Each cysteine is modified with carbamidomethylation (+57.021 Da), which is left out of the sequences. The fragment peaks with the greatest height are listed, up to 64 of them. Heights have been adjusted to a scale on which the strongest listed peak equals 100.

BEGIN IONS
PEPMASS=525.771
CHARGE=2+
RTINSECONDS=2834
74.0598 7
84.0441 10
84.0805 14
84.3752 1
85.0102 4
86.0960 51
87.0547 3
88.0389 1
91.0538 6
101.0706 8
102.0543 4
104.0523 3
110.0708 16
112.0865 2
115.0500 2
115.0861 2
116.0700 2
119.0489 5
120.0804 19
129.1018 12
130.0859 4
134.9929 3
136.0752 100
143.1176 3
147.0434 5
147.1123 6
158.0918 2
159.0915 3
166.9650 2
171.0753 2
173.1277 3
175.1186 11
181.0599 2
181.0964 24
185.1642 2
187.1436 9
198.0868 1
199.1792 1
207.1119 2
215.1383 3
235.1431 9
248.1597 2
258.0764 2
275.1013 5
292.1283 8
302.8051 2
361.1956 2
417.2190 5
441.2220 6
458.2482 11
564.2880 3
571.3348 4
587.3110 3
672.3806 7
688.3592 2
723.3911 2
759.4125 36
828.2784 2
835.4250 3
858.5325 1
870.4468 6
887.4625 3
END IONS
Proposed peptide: YQSTLPWR, 99%
Modified residues: none | Elemental formula: C49H71N13O13 | Theoretical neutral mass: 1049.5294 Da | Intensity explained: 61% | Bond coverage: 7 of 7 | Observed mass: 1049.527 Da | Order not shown by the fragments: none
Peaks accounted for: 74.0598 imm T, 84.0441 imm Q-NH3, 86.0960 imm L/I, 101.0706 imm Q, 112.0865 imm R-NH3, 136.0752 imm Y, 158.0918 y1-NH3, 159.0915 imm W, 175.1186 y1, 187.1436 int. TL-CO, 215.1383 int. TL, 275.1013 b2-NH3, 292.1283 b2, 361.1956 y2, 441.2220 y3-NH3, 458.2482 y3, 571.3348 y4, 672.3806 y5, 759.4125 y6, 870.4468 y7-NH3, 887.4625 y7

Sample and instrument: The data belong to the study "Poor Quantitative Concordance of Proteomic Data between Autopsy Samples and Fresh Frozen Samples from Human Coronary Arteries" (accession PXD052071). The specimen is from Homo sapiens. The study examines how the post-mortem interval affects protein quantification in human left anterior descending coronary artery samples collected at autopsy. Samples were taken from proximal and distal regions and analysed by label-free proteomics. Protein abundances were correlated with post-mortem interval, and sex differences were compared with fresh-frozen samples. Sample details: material: left anterior descending coronary artery, proximal segment. Digestion was done with trypsin. Spectra were recorded on Q Exactive HF using HCD fragmentation.